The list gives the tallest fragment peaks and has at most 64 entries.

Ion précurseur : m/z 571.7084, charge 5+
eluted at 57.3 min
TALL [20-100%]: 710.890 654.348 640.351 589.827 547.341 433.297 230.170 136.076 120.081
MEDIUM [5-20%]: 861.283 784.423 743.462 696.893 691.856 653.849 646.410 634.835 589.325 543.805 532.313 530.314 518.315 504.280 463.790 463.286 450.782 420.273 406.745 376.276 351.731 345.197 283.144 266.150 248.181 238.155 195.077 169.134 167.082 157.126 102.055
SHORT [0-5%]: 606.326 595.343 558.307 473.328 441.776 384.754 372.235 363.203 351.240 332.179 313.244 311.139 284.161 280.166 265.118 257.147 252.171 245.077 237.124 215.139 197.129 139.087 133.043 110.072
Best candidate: (+229.16)-DK(+229.16)PTYDEIFYTLS(+79.97)PVNGK(+229.16), 95%
Modified residues: a TMT 6/10/11-plex tag on the N-terminus, a TMT 6/10/11-plex tag on K2, phosphorylation on S13 and a TMT 6/10/11-plex tag on K18; Chemical formula: C120[13C]12H204N24[15N]3O40P; Mass error: +8.6 ppm; Matched intensity: 75%; Cleavages seen: 13 of 17; Organism: Mus musculus; Residues whose order the peaks leave open: P3-T4, Y10-S13
Ions assigned: 102.055: imm. E | 120.081: imm. F | 136.076: imm. Y | 169.134: internal PV-CO | 197.129: internal PV | 215.139: internal TL | 230.170: tag ion | 237.124: internal TY-CO | 245.077: internal DE | 265.118: internal TY | 283.144: internal FY-CO | 311.139: internal FY | 345.197: b1 | 351.731: b2^2+ | 372.235: y5^2+ | 376.276: y1 | 406.745: y6-H3PO4^2+ | 433.297: y2 | 441.776: b4-H2O^2+ | 450.782: b4^2+ | 463.286: y7-H3PO4^2+ | 530.314: y3-NH3 | 532.313: b5^2+ | 547.341: y3 | 589.827: b6^2+ | 595.343: y9-H3PO4^2+ | 646.410: y4 | 654.348: b7^2+ | 710.890: b8^2+ | 743.462: y5 | 784.423: b9^2+

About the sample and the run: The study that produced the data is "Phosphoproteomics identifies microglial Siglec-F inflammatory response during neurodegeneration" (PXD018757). This one is from Mus musculus. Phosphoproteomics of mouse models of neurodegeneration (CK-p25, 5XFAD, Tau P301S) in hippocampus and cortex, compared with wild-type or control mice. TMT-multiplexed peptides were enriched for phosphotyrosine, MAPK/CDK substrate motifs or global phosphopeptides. Sample details: method: TMT labelled, phosphopeptide enrichment, LC-MS/MS. Digestion was done with trypsin. Method used for fragmentation: HCD.